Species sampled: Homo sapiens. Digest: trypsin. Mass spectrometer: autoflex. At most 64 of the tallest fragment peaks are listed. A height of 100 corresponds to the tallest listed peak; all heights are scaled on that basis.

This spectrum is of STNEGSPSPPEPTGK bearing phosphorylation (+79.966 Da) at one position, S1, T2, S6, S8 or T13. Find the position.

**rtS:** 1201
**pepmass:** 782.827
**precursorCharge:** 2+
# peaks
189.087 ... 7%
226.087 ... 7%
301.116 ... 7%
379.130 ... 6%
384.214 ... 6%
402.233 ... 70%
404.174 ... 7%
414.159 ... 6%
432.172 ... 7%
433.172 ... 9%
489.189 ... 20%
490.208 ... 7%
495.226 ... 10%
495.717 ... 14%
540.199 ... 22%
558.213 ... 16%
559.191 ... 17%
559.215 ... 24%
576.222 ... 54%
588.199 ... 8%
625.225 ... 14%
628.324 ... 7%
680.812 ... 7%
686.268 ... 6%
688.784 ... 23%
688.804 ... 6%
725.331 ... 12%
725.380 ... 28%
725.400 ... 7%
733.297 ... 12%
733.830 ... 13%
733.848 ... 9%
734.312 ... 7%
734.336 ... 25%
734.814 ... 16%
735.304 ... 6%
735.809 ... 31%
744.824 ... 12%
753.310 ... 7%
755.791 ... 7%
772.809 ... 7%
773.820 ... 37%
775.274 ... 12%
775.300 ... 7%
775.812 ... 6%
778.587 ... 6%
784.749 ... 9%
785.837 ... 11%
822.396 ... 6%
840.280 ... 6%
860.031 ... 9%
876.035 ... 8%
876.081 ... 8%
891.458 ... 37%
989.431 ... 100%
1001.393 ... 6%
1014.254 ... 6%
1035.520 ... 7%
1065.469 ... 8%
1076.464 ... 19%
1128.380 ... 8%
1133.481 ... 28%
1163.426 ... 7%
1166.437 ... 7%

The site that agrees with y9(2+) at 495.226, b6 at 576.222 and y9 at 989.431 is S8 and not S6. Ion(s) y4 at 402.233, y6 at 628.324 and y7 at 725.380: match for S8, no match for T13. ion(s): b6 at 576.222, y9 at 989.431 and y11 at 1133.481 | fits: S8 | does not fit: T2. The modification sits at S8, so the peptide is STNEGSPS(ph)PPEPTGK.

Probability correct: 0.99
Explained peaks: 402.233 = y4, 628.324 = y6 +PE, 725.380 = y7 +P, 989.431 = y9 +PS(ph), 495.226 = y9(2+), 1076.464 = y10 +S, 1133.481 = y11 +G, 688.784 = y13(2+) +NE, 189.087 = b2 +ST, 432.172 = b4 +NE, 489.189 = b5 +G, 576.222 = b6 +S, 840.280 = b8 +PS(ph), 1163.426 = b11 +PPE, 891.458 = y9-98, 1035.520 = y11-98, 414.159 = b4-18, 558.213 = b6-18, 559.191 = b6-17, 404.174 = a4, 733.848 = parent-98(2+), 773.820 = parent-18(2+), 301.116 = int. NEG